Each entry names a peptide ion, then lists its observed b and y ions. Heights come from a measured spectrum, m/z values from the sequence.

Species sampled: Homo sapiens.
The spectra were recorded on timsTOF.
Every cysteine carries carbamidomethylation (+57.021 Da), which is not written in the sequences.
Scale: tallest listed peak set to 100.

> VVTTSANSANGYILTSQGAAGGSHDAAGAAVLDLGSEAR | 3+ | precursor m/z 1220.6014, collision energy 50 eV
300.1918 100 b3
462.2307 96 y4
519.2521 88 y5
559.3086 37 b6
673.3515 52 b7
747.3632 83 y7
760.3835 97 b8
831.4207 29 b9
976.9747 39 y22^2
1030.5527 43 y10
1084.5200 71 y24^2

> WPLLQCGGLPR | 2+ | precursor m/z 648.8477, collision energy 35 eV
397.2234 100 b3
499.2987 78 y5
659.3293 50 y6
787.3879 56 y7
900.4720 47 y8
1013.5561 53 y9
1110.6089 23 y10

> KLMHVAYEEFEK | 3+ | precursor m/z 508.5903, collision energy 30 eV
423.2238 35 y3
510.2857 73 b4
551.2735 100 b9^2
552.2664 54 y4
576.2720 67 y9^2
609.3541 45 b5
680.3912 60 b6
681.3090 41 y5
844.3723 54 y6
915.4094 48 y7
972.4971 27 b8
1014.4778 37 y8
1101.5398 7 b9

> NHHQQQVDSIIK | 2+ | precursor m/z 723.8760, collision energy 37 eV
252.1091 79 b2
373.2809 74 y3
389.1680 82 b3
460.3130 24 y4
517.2266 62 b4
645.2852 40 b5
802.4669 100 y7
872.4122 25 b7
930.5255 52 y8
987.4391 74 b8
1058.5841 53 y9
1074.4712 52 b9
1195.6429 22 y10

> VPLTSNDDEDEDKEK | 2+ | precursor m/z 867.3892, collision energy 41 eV
310.2125 100 b3
404.2504 61 y3
519.2773 83 y4
892.3894 89 y7
1007.4164 70 y8
1122.4434 33 y9
1424.5659 61 y12

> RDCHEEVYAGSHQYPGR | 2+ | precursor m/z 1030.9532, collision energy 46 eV
329.1932 76 y3
569.2249 46 b4
620.3151 100 y5
827.3101 45 b6
1089.4418 51 b8

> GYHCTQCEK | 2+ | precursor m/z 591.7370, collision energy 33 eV
358.1510 78 b3
518.1816 71 b4
619.2293 58 b5
665.2923 100 y5
825.3229 24 y6

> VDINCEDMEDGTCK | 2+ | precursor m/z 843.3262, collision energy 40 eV
215.1026 56 b2
307.1435 72 y2
442.2296 100 b4
465.2126 75 y4
580.2396 58 y5
602.2603 46 b5
709.2821 24 y6
731.3029 58 b6
840.3226 45 y7
955.3495 27 y8
1084.3922 33 y9
1106.4128 66 b9
1244.4229 47 y10
1358.4657 52 y11

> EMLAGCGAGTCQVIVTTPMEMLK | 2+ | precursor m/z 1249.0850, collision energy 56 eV
261.0904 100 b2
374.1744 28 b3
391.2374 42 y3
445.2115 5 b4
502.2330 48 b5
520.2800 38 y4
719.2851 24 b7
748.3732 27 y6
790.3222 29 b8
849.4209 59 y7
948.3914 46 b10
950.4686 28 y8
1049.5370 15 y9
1162.6210 20 y10
1335.5490 31 b13
1648.7491 11 b16

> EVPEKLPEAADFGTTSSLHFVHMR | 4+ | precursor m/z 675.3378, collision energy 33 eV
306.1594 17 y2
413.7107 29 y6^2
443.2184 23 y3
470.2527 16 y7^2
497.2662 14 b9^2
513.7687 27 y8^2
542.2867 52 y4
557.2847 46 y9^2
583.3086 23 b5
607.8086 25 y10^2
658.3324 58 y11^2
686.8431 100 y12^2
689.3552 25 y5
696.3926 25 b6
760.3774 47 y13^2
793.4454 20 b7
817.8908 27 y14^2
826.4141 50 y6
853.4094 22 y15^2
880.4229 18 b17^2
888.9279 28 y16^2
939.4982 14 y7
1001.9756 40 y18^2
1026.5302 19 y8
1058.5177 20 y19^2
1064.5623 8 b10
1113.5623 15 y9
1122.5652 32 y20^2
1179.5892 3 b11
1214.6099 6 y10
1315.6576 7 y11
1372.6791 8 y12

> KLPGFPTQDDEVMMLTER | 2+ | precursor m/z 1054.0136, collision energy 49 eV
405.2092 77 y3
543.3289 66 b5
649.3338 69 y5
741.4294 88 b7
780.3743 51 y6
869.4880 24 b8
984.5149 32 b9
1008.4853 43 y8
1123.5122 100 y9
1366.5978 25 y11
1564.6981 59 y13